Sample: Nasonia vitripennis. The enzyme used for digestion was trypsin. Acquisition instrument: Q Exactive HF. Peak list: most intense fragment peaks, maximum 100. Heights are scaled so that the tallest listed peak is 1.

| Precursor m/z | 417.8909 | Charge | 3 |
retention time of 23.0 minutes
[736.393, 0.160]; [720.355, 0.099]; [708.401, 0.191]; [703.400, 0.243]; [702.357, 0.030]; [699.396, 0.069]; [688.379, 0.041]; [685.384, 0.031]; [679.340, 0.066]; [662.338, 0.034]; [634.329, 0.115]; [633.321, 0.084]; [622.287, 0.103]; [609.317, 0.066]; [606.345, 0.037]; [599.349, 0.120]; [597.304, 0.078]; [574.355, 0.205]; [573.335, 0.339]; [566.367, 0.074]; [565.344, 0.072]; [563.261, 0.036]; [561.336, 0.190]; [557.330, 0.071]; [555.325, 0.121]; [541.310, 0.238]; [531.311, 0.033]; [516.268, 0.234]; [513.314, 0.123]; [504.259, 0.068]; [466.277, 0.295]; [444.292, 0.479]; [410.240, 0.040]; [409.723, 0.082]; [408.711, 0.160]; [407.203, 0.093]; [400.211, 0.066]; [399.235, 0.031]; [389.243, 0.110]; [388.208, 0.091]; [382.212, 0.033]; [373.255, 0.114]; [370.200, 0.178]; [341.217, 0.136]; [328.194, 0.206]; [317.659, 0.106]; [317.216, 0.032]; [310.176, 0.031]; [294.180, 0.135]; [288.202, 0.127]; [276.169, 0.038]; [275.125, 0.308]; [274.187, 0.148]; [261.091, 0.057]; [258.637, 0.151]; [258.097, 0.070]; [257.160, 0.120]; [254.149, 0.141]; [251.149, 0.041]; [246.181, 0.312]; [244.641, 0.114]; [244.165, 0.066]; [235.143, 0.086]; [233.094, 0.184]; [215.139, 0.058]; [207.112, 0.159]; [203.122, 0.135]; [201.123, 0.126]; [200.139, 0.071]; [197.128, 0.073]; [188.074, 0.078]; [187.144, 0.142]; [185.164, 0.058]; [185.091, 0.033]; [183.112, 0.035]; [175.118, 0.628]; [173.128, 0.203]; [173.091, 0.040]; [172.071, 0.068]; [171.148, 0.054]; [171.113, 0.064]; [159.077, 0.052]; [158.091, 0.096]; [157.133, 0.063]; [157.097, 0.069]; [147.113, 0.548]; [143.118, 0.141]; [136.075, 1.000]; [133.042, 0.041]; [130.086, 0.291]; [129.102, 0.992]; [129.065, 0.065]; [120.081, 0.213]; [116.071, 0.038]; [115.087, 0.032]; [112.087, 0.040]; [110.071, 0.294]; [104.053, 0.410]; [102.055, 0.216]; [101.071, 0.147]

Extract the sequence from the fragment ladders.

Converting the precursor at m/z 417.8909 (3+) to neutral mass gives 1250.651 Da.

y series from the C-terminal end, starting value H2O + H+ (19.018):
y1 175.118: +156.100 = R
y2 274.187: +99.069 = V
y3 373.255: +99.068 = V
y4 444.292: +71.037 = A
y5 573.335: +129.043 = E
y6 736.393: +163.058 = Y
Last y ion to MH+: 515.27 = an open gap

Series: b; read from: N-terminus; start: a proton (1.007):
b2 275.125: +274.118 = a gap consistent with H + H
b3 388.208: +113.083 = L/I
b4 516.268: +128.060 = Q

Reading, N- to C-terminus: [274.118]LQYEAVVR (unresolved stretches are given as masses). L is written for L/I.

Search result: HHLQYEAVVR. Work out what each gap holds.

- HH: calculated 274.118, observed 274.118
Calculated mass 1250.652 Da; observed 1250.651 Da.

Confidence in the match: very high
Peak labels: 101.071 immonium Q | 102.055 immonium E | 110.071 immonium H | 112.087 immonium R-NH3 | 136.075 immonium Y | 158.091 y1-NH3 | 175.118 y1 | 257.160 y2-NH3 | 258.637 b4 2+ | 274.187 y2 | 275.125 b2 | 370.200 b3-H2O | 373.255 y3 | 388.208 b3 | 444.292 y4 | 516.268 b4 | 555.325 y5-H2O | 573.335 y5 | 736.393 y6